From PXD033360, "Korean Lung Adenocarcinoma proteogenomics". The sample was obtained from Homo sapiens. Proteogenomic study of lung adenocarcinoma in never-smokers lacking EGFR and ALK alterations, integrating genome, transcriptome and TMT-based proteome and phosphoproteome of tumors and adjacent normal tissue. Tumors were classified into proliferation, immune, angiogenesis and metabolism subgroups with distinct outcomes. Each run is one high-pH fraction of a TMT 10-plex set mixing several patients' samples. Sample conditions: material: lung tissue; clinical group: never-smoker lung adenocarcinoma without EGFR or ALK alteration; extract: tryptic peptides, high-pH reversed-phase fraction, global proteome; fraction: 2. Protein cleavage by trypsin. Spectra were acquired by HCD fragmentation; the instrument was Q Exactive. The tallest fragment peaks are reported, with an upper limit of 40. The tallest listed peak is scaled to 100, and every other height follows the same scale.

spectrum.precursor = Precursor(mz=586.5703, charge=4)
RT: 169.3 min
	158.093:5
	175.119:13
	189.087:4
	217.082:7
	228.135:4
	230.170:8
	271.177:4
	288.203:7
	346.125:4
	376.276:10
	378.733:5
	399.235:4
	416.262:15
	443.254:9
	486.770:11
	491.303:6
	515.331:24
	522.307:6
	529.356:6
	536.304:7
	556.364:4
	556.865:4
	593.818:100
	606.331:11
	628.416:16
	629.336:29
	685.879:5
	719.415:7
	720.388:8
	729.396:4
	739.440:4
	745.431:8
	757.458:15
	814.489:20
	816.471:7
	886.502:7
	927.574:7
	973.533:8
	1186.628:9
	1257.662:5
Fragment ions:
| m/z | ion |
|---|---|
| 175.119 | y1 |
| 288.203 | y2 |
| 416.262 | y3 |
| 515.331 | y4 |
| 628.416 | y5 |
| 757.458 | y6 |
| 886.502 | y7 |
| 973.533 | y8 |
| 378.733 | b4++ |
| 443.254 | b5++ |
| 486.770 | b6++ |
| 536.304 | b7++ |
| 1186.628 | b8 |
| 593.818 | b8++ |
| 1257.662 | b9 |
| 629.336 | b9++ |
| 685.879 | b10++ |
| 729.396 | b11++ |
| 158.093 | y1-NH3 |
| 271.177 | y2-NH3 |
| 399.235 | y3-NH3 |
| 720.388 | b11-H2O++ |
| 189.087 | int. ES-CO |
| 217.082 | int. ES |
| 228.135 | int. VQ |
| 346.125 | int. EES |
| 230.170 | tag ion |
Best hit: [+229.1629]-RQLEESVDALSEELVQLR (prob. 90%)
Modifications: a TMT 6/10/11-plex tag on the N-terminus
Cleavages seen: 14 of 17
Protein's organism: Homo sapiens
Neutral mass: 2342.252 Da
Order not shown by the fragments: R1-E4